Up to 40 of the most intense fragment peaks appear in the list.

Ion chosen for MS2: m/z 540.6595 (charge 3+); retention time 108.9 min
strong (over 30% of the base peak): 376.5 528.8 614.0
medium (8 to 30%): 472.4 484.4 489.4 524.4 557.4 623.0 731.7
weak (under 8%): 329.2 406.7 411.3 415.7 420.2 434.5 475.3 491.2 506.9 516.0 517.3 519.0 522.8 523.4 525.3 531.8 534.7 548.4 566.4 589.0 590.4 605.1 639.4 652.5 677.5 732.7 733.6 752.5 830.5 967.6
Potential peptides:
  [+229.1629]-EQETLLSTIK[+229.1629], probability 99%
Modifications: a TMT 6/10/11-plex tag on the N-terminus and a TMT 6/10/11-plex tag on K10; Elemental formula: C66[13C]8H128N14[15N]2O23; Calculated mass: 1618.9547 Da; Error: +1.2 ppm; Share of listed intensity explained: 44%; Cleavages seen: 5 of 9; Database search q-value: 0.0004; Protein: Structure-specific endonuclease subunit MUS81 (MUS81, Q96NY9); Order not shown by the fragments: E1-L5
Labelled peaks: y1 = 376.5 | y2 = 489.4 | y3 = 590.4 | y4 = 677.5 | b5 = 830.5 | b5(2+) = 415.7 | b7(2+) = 516.0 | b8(2+) = 566.4 | b5-H2O(2+) = 406.7 | b7-H2O(2+) = 506.9 | b8-H2O(2+) = 557.4 | b9-H2O(2+) = 614.0 | b6(2+) or y2-NH3 = 472.4

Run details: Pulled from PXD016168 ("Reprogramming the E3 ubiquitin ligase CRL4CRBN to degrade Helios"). Sample organism: Homo sapiens. Sample details: run type: fraction series; strain: Jurkat; material: cells; health: T-cell acute lymphoblastic leukemia cell line; time: 4 hours; tmt channels: vehicle (DMSO) x3, ALV1 1 µM, ALV2 1 µM; fraction: 8. Enzyme used for proteolysis: trypsin. Setup: Orbitrap Fusion Lumos, CID. Fragments were measured at unit resolution, so match them within 0.5 m/z.